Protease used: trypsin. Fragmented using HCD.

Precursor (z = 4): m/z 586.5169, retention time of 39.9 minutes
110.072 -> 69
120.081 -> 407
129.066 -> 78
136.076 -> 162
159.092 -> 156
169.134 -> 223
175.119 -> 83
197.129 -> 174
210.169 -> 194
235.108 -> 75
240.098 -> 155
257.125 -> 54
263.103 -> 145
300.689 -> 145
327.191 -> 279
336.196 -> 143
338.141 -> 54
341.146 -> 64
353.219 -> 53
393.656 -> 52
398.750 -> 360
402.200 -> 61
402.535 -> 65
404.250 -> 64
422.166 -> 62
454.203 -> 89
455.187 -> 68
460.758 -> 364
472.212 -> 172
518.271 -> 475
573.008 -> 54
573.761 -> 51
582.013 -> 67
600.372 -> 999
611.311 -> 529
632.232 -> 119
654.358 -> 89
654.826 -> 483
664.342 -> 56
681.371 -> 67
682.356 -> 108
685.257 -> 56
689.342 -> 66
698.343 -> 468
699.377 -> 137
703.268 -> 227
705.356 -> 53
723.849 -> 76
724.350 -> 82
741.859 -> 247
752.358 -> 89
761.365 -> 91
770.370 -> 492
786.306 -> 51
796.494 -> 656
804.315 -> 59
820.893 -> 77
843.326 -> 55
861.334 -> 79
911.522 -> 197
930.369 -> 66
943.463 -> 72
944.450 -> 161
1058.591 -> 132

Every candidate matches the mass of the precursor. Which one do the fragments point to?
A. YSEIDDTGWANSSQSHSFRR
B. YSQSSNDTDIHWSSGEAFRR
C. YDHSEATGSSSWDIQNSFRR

Selected: C, YDHSEATGSSSWDIQNSFRR. Tally of matched b and y ions: 2 for A, 1 for B and 13 for C.

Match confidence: 0.99
What each peak is:
imm. H	110.072
imm. F	120.081
imm. Y	136.076
imm. W	159.092
y1	175.119
internal-SF	235.108
b7-H2O++	393.656
b8-H2O++	422.166
y7++	460.758
y8++	518.271
precursor-H2O++++	582.013
y9++	611.311
b5	632.232
y10++	654.826
b6-H2O	685.257
y11-H2O++	689.342
y11++	698.343
b6	703.268
y12++	741.859
y13-H2O++	761.365
y13++	770.370
b7-H2O	786.306
b7	804.315
y14++	820.893
b8-H2O	843.326
b8	861.334
b9-H2O	930.369